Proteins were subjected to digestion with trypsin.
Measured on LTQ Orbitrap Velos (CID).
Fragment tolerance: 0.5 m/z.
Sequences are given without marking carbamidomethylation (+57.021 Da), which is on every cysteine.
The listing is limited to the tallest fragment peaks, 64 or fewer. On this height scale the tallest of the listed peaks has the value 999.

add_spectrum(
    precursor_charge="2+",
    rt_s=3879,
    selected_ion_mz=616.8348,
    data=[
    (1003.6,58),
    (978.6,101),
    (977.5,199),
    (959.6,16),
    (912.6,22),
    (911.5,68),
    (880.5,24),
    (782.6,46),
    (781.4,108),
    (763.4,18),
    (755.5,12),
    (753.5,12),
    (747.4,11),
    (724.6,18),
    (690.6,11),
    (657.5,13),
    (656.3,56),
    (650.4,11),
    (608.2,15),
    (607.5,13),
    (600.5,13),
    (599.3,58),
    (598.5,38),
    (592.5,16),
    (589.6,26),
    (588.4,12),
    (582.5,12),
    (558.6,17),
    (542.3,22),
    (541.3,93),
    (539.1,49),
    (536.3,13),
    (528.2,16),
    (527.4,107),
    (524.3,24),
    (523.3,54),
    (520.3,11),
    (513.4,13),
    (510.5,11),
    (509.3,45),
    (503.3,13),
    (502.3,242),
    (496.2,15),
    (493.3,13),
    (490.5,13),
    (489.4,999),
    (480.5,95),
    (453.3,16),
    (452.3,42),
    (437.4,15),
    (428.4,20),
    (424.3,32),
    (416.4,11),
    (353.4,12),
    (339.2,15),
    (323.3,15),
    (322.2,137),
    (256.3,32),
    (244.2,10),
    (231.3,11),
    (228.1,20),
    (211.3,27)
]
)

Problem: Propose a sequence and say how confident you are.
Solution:
1) VGVPVGTSVDFR	almost certain

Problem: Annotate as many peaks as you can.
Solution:
y9²⁺	489.4
y9	977.5
y2	322.2
y7	781.4
y9 M+1	978.6
y9-H2O²⁺	480.5
b10	911.5
y7 M+1	782.6
b6	509.3
b5	452.3
b3	256.3
a5	424.3
y8	880.5
b10 M+1	912.6
b5 M+1	453.3

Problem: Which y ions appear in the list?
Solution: y2, y7, y8 and y9.

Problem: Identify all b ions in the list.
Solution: b3, b5, b6 and b10.